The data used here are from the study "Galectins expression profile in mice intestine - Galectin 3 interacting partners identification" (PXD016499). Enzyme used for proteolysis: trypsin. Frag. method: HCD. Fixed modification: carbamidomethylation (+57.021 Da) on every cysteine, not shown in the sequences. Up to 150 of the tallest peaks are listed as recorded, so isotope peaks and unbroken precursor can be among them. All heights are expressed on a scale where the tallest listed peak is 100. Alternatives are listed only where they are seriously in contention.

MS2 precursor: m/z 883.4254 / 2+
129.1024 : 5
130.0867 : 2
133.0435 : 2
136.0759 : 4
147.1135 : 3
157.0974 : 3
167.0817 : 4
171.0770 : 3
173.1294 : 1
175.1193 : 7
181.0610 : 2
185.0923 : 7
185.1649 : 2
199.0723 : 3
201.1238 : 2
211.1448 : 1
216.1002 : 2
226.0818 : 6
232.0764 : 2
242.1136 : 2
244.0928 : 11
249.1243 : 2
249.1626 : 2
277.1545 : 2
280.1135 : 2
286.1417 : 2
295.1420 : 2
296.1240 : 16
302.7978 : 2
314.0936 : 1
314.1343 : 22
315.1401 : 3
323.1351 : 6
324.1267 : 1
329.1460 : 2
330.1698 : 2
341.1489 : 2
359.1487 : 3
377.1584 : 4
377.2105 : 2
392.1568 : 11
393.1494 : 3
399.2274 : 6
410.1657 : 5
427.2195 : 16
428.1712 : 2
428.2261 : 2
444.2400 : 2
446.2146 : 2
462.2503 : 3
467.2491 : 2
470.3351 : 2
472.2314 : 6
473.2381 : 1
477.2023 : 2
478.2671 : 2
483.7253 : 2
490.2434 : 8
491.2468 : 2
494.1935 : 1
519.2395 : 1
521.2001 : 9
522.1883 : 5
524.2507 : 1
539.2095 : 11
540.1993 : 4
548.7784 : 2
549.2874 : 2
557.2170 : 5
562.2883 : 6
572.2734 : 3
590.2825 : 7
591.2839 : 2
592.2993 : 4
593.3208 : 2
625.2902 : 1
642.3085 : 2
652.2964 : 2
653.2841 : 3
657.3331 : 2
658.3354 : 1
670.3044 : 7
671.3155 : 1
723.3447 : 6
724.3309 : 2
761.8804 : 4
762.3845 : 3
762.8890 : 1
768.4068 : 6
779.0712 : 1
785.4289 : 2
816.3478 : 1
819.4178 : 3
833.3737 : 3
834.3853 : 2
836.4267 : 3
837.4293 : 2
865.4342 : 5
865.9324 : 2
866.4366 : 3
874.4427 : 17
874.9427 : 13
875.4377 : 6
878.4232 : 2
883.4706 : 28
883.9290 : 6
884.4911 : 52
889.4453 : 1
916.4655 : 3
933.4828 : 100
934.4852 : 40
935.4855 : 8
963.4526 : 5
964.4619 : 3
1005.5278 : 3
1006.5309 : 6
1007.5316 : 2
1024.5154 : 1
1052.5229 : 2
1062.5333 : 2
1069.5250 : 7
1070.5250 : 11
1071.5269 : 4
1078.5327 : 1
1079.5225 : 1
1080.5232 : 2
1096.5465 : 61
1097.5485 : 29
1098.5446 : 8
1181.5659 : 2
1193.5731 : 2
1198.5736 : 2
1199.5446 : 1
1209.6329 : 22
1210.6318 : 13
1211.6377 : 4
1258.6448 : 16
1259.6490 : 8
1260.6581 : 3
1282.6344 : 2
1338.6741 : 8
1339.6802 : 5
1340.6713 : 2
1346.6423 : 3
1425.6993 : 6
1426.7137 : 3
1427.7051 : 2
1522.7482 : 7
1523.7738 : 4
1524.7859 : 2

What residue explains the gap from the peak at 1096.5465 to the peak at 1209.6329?
The distance between the peaks is 113.0864, which fits the residue mass of leucine or isoleucine (L/I), 113.0841.

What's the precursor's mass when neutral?
Mass (neutral) 1764.836 Da, computed as (m/z − 1.00728) × 2.

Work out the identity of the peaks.
933.48 = y8, 1096.55 = y9, 934.49 = y8+i, 1097.55 = y9+i, 1209.63 = y10, 314.13 = internal PSE, 296.12 = internal PSE-H2O, 427.22 = internal PSEI, 1210.63 = y10+i, 244.09 = b2, 539.21 = b5-H2O, 935.49 = y8+2i, 1098.54 = y9+2i, 1338.67 = y11, 175.12 = y1, 185.09 = internal PS, 590.28 = internal PSEIY, 670.30 = b6, 1522.75 = y13, 723.34 = y6, 323.14 = b3-H2O, 226.08 = b2-H2O, 1425.70 = y12, 557.22 = b5, 410.17 = b4-H2O, 1339.68 = y11+i, 136.08 = imm. Y, 540.20 = b5-NH3, 167.08 = internal PS-H2O, 592.30 = y5, 1211.64 = y10+2i, 761.88 = y13^2, 653.28 = b6-NH3, 819.42 = y7-NH3, 833.37 = b7, 762.38 = y13^2+i, 1426.71 = y12+i, 916.47 = y8-NH3, 315.14 = internal PSE+i, 157.10 = internal PS-CO, 836.43 = y7, 277.15 = internal IY, 837.43 = y7+i, 428.23 = internal PSEI+i, 467.25 = y8^2, 1427.71 = y12+2i, 478.27 = y4, 652.30 = b6-H2O, 642.31 = a6, 216.10 = a2, 591.28 = internal PSEIY+i, 341.15 = b3, 377.21 = y3, 548.78 = y9^2, 428.17 = b4, 1080.52 = y9-NH3+i, 1079.52 = y9-NH3, 211.14 = internal PI, 762.89 = y13^2+2i, 816.35 = b7-NH3, 1078.53 = y9-H2O

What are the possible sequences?
ENPSEIYPIMNTTTR
Reliability: 0.99

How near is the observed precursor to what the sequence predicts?
The error is +0.6 ppm, given a calculated m/z of 883.4249.

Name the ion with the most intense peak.
m/z 933.4828, ion y8, the last 8 residues (PIMNTTTR), charge 1+.

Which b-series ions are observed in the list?
b2, b3, b4, b5, b6 and b7.

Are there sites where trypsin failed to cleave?
Missed cleavages: none.